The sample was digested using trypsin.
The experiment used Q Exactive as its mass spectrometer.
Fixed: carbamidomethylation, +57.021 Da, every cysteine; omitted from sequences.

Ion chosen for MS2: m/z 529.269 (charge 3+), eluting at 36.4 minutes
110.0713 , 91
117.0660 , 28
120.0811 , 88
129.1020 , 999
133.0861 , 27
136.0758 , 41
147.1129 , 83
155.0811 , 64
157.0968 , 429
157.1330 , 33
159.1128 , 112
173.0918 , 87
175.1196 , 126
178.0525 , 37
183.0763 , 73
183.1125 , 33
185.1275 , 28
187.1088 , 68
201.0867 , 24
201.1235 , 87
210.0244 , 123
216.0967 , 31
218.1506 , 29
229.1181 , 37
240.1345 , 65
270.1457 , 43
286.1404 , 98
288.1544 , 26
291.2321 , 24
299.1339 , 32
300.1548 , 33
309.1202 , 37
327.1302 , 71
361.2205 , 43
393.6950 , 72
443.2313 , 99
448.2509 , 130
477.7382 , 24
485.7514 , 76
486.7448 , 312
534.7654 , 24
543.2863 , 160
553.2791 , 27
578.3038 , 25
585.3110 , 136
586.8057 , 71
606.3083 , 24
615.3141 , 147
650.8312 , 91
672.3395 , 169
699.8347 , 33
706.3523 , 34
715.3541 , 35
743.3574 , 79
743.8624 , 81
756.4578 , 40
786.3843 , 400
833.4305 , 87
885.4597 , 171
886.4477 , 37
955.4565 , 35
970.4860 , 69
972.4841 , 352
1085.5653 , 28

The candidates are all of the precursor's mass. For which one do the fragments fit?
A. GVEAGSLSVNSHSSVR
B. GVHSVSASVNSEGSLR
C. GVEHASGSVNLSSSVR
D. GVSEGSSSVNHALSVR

A, i.e. GVEAGSLSVNSHSSVR. Matched fragment ions of the b and y series: 20 for A, 4 for B, 8 for C and 6 for D.

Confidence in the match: high
What each peak is: {"y1": 175.1196, "y3": 361.2205, "y4": 448.2509, "y5": 585.3110, "y6": 672.3395, "y7": 786.3843, "y7++": 393.6950, "y8": 885.4597, "y8++": 443.2313, "y9": 972.4841, "y9++": 486.7448, "y10": 1085.5653, "y10++": 543.2863, "y11++": 586.8057, "y12++": 615.3141, "y13++": 650.8312, "y14++": 715.3541, "b2": 157.0968, "b3": 286.1404, "b15++": 706.3523, "y9-NH3": 955.4565, "y9-H2O++": 477.7382, "y10-NH3++": 534.7654, "y12-H2O++": 606.3083, "a2": 129.1020, "int(SV-CO)": 159.1128, "int(EA-CO)": 173.0918, "int(EA-H2O)": 183.0763, "int(SL-H2O)": 183.1125, "int(SV)": 187.1088, "int(EA)": 201.0867, "int(SL)": 201.1235, "int(AGS)": 216.0967, "int(VE)": 229.1181, "int(SLS-H2O)": 270.1457, "int(SLS)": 288.1544, "int(VEA)": 300.1548, "imm(H)": 110.0713}